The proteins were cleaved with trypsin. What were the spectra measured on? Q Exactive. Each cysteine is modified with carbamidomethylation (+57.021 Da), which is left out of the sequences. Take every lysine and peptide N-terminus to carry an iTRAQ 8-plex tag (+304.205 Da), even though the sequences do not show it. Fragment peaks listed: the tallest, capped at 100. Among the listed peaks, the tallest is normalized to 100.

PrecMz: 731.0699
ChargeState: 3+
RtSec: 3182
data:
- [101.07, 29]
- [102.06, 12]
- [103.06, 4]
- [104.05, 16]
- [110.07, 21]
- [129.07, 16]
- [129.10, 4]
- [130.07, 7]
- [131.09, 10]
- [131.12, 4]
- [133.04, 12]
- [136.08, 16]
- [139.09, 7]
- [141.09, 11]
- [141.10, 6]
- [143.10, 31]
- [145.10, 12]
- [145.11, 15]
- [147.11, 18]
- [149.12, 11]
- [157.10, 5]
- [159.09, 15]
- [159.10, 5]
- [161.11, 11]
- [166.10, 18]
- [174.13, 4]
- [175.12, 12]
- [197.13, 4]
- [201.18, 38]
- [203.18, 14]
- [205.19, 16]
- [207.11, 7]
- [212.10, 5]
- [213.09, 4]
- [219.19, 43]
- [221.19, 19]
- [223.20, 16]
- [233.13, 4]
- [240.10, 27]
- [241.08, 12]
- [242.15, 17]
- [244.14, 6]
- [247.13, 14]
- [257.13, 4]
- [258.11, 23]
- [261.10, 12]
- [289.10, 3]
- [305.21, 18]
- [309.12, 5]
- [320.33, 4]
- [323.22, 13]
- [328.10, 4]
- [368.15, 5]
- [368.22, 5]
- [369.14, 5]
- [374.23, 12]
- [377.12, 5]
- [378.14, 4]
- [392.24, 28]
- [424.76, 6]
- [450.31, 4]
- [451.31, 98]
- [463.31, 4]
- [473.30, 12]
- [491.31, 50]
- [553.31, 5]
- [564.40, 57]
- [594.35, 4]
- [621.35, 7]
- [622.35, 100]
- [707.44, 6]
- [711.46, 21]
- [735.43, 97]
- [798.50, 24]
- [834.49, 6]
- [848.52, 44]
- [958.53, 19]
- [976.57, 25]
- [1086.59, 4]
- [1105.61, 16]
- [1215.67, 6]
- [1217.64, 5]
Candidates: {"SVMLLQEQCSFLK": "99%"}
Modified residues: only the fixed ones; Chemical formula: C83[13C]14H163N23[15N]2O27S2; Calculated monoisotopic mass: 2190.2002 Da; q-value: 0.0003; Protein match: LSS (W5S119); Position in protein: 217-229
Peak annotations: 451.31: y1, 564.40: y2, 711.46: y3, 798.50: y4, 958.53: y5, 1086.59: y6, 392.24: b1, 491.31: b2, 622.35: b3, 735.43: b4, 848.52: b5, 976.57: b6, 1105.61: b7, 473.30: b2-H2O, 1215.67: b8-H2O, 463.31: a2, 594.35: a3, 707.44: a4, 242.15: int LQ, 258.11: int QE, 101.07: imm(Q), 102.06: imm(E), 104.05: imm(M), 133.04: imm(C(cam)), 305.21: whole tag